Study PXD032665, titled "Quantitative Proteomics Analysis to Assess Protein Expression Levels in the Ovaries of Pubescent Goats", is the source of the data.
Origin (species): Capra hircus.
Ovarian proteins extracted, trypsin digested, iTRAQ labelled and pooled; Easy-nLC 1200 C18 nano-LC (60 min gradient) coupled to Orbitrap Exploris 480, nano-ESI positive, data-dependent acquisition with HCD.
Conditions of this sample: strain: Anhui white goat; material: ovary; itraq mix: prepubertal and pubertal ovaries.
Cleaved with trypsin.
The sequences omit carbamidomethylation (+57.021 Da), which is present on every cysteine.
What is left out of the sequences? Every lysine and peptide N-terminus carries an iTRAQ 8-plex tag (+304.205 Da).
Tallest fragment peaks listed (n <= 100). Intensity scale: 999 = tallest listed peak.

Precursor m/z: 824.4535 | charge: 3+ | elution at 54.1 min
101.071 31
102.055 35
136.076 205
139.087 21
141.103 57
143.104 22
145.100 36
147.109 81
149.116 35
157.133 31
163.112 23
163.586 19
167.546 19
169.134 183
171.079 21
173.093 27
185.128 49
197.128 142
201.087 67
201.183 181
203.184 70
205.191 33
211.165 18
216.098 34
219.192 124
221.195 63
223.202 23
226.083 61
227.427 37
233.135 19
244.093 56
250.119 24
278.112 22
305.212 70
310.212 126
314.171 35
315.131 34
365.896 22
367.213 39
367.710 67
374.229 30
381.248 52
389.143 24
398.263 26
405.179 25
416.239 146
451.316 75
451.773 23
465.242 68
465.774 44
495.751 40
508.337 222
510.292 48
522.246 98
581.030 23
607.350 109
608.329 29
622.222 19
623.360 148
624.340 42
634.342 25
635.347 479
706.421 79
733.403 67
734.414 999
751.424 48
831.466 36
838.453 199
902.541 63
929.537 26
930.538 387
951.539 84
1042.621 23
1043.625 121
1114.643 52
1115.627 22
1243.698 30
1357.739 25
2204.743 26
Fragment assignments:
451.316	y1 +K
508.337	y2 +G
623.360	y3 +D
751.424	y4 +Q
838.453	y5 +S
951.539	y6 +L
465.242	b1 +C
635.347	b3 +GL
734.414	b4 +V
831.466	b5 +P
930.538	b6 +V
1043.625	b7 +L
1243.698	b9 +AE
1357.739	b10 +N
367.213	y4-H2O++
607.350	a3
706.421	a4
902.541	a6
157.133	int LA-CO
169.134	int VP-CO
173.093	int AE-CO
185.128	int LA
197.128	int VP
201.087	int AE
216.098	int SQ
226.083	int EN-H2O
244.093	int EN
250.119	int NY-CO
278.112	int NY
310.212	int LVP
314.171	int LAE
315.131	int AEN
381.248	int PVLA
510.292	int PVLAE
101.071	Imm-Q
102.055	Imm-E
136.076	Imm-Y
305.212	intact tag
Putative peptide: CGLVPVLAENYLSQDGK (confidence 99%)
Modified residues: only the fixed ones
Theoretical neutral mass: 2470.3351 Da
Precursor error: +1.4 ppm
Intensity explained: 72%
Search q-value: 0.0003
Observed mass: 2470.339 Da
Residues whose order the peaks leave open: G2-L3, A8-E9